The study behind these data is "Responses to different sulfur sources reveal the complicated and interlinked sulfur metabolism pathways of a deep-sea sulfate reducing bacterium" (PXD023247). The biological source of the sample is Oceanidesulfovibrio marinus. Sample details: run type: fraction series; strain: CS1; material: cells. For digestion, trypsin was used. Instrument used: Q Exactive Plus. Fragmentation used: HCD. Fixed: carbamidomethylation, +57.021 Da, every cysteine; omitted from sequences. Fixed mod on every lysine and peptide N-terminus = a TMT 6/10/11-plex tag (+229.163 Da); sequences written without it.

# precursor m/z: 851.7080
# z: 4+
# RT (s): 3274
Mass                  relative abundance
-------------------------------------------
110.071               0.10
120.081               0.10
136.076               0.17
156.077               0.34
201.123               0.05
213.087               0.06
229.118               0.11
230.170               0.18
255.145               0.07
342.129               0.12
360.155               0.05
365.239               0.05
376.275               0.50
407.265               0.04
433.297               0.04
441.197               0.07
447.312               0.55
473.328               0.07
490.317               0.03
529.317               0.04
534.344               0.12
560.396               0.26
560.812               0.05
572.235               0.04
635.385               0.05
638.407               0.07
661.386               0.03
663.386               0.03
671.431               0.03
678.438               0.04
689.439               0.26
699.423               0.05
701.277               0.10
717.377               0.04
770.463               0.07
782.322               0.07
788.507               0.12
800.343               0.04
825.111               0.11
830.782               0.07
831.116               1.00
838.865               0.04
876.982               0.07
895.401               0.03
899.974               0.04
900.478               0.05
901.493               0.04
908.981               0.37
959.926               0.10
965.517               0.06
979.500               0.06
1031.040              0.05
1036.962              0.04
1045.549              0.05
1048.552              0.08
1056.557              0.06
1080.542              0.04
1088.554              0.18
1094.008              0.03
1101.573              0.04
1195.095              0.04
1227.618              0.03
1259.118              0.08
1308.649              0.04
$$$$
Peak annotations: imm. F (120.081), imm. Y (136.076), int. EV-CO (201.123), int. DP (213.087), int. EV (229.118), whole tag (230.170), int. PDE (342.129), int. PFD (360.155), y1 (376.275), int. PDEV (441.197), y2 (447.312), b3 (529.317), y3 (560.396), int. PFDPD (572.235), y4-H2O (671.431), y4 (689.439), b5 (699.423), int. PFDPDE (701.277), b6 (770.463), y5 (788.507), b12-H2O++ (899.974), b12-H2O++ iso1 (900.478), b12++ (908.981), b14++ (1031.040), b8 (1048.552), b15++ (1088.554), y17-NH3++ (1227.618), b18++ (1259.118), b19++ (1308.649)
Peptide call: GLEIGAYDYM(ox)TKPFDPDEVVELAK (confidence 0.99)
Modified residues: oxidation on M10 | Matched intensity: 55% | Cleavages seen: 13 of 23 | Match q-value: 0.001 | Neutral mass: 3402.803 Da | Residues the ladder does not order: G1-E3, I4-G5, Y7-D8, Y9-K12, P13-F14, P16-E18